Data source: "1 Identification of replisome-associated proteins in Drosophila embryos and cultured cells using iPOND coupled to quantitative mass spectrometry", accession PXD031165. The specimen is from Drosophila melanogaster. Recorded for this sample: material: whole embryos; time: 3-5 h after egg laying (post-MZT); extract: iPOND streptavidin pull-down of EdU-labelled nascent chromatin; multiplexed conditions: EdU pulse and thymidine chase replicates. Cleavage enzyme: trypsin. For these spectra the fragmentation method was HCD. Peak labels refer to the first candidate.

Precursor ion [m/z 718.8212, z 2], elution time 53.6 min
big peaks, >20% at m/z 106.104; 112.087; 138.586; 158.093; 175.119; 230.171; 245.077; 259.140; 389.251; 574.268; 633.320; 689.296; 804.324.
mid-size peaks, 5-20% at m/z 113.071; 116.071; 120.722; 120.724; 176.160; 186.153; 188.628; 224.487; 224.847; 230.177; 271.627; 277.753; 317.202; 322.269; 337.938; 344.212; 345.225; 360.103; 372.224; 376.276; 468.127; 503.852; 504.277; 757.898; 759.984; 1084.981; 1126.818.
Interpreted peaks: 175.119: y1+; 389.251: y3+; 504.277: y4+; 633.320: y5+; 344.212: b1+; 574.268: b3+; 689.296: b4+; 804.324: b5+; 158.093: y1-NH3+; 259.140: y2-NH3+; 372.224: y3-NH3+; 245.077: int. DE; 360.103: int. DDE; 112.087: imm R-NH3; 230.171: whole tag
Plausible peptides:
1. [TMT6plex]-NDDDDEDLTR, probability 99%
Elemental formula: C53[13C]4H90N15[15N]O27
Mass error: +0.9 ppm
Explained intensity: 59%
Organism: Drosophila melanogaster
Observed mass: 1435.628 Da